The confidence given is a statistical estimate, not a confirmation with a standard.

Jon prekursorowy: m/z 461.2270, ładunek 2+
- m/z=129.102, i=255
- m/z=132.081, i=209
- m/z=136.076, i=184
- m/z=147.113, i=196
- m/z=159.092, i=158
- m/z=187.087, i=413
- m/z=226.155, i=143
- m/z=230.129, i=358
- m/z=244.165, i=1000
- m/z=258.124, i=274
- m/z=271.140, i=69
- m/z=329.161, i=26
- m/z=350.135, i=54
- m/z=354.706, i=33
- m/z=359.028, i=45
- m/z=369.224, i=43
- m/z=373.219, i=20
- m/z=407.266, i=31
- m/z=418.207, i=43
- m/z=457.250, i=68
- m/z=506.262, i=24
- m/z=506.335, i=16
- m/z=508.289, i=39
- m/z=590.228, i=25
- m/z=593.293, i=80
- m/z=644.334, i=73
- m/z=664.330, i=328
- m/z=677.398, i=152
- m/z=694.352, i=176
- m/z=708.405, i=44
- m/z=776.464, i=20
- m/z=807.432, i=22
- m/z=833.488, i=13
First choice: AWASFDPK
Confidence: 99%
Alternatives: none
PTMs: none
Elemental formula: C44H60N10O12
Calculated mass: 920.4392 Da
Intensity explained: 62%
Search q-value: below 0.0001
Protein: CST complex subunit CTC1 (CTC1, Q2NKJ3)
Protein positions: 563-570
Neutral mass: 920.439 Da
Order not fixed by the main ion series: A1-W2, F5-D6
Explained peaks: 147.113 (y1), 244.165 (y2), 506.262 (y4), 593.293 (y5), 664.330 (y6), 258.124 (b2), 329.161 (b3), 129.102 (y1-H2O), 226.155 (y2-H2O), 230.129 (a2), 350.135 (SFD internal), 159.092 (imm W)

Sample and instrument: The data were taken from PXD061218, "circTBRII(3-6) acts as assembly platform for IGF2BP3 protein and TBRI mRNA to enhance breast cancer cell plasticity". Biological source: Homo sapiens. Experimental condition: strain: MDA-MB-231; material: cell lysate; extract: RNA pull-down with biotinylated antisense probe, on-bead tryptic digest. Enzymatic digestion was performed using trypsin. Recorded with HCD fragmentation (instrument: Orbitrap Exploris 480).